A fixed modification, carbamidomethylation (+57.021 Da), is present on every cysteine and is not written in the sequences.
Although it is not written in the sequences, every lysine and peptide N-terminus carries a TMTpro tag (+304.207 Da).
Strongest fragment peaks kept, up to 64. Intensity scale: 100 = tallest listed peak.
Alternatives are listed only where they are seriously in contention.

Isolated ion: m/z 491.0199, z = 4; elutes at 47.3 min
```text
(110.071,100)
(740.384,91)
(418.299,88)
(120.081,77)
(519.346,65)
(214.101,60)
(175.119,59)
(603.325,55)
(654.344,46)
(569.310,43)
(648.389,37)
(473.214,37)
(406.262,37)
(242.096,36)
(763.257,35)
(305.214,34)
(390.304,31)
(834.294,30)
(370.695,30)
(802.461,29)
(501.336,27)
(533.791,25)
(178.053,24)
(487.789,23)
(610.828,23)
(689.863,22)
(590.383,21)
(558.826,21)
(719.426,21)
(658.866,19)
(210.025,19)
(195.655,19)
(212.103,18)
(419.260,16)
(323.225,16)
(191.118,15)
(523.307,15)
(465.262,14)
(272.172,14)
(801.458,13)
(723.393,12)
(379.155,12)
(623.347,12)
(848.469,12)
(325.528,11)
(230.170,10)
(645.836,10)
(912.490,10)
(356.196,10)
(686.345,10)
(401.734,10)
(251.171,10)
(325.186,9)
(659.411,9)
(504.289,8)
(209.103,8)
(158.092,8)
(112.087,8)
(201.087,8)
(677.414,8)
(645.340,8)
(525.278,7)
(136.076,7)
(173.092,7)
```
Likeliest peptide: ITASM[+15.9949]AHNREELLR (confidence 99%)
Mods: oxidation on M5 | Formula: C76[13C]7H142N24[15N]2O26S | Calculated monoisotopic mass: 1960.0485 Da | Mass error: +1.0 ppm | Explained intensity: 38% | Bond coverage: 8 of 13 | Protein match: Band 3 anion transport protein (Slc4a1, P04919) | Species: Mus musculus | Measured neutral mass: 1960.050 Da | Order not shown by the fragments: N8-L13
Interpreted peaks:
* 110.07 = immonium H
* 112.09 = immonium R-NH3
* 158.09 = y1-NH3
* 175.12 = y1
* 305.21 = whole tag
* 356.20 = y8^3
* 390.30 = a1
* 418.30 = b1
* 465.26 = y7^2
* 501.34 = b2-H2O
* 519.35 = b2
* 525.28 = y8-NH3^2
* 533.79 = y8^2
* 569.31 = y9^2
* 590.38 = b3
* 654.34 = y11-CH4SO^2
* 659.41 = b4-H2O
* 677.41 = b4
* 686.35 = y11^2
* 912.49 = y7-NH3

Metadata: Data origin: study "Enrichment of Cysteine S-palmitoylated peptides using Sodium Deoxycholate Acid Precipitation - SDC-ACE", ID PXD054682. The study's record names Acyrthosiphon pisum and Mus musculus. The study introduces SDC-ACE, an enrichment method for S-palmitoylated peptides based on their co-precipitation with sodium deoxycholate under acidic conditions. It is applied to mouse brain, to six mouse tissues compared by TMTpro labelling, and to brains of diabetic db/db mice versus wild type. The sample: material: tissue membrane protein fraction (pooled TMT mix of six tissues); tmt channels: kidney, heart, brain, liver, brown adipose tissue, white adipose tissue (2 replicates each), tissue mixture; extract: SDC-ACE enriched de-palmitoylated peptides; method: TMTpro labelling, high pH RP fractionation, Orbitrap Exploris 480, HCD; fraction: high pH fraction 04. Proteolysis was carried out with trypsin. Fragmentation mode: HCD.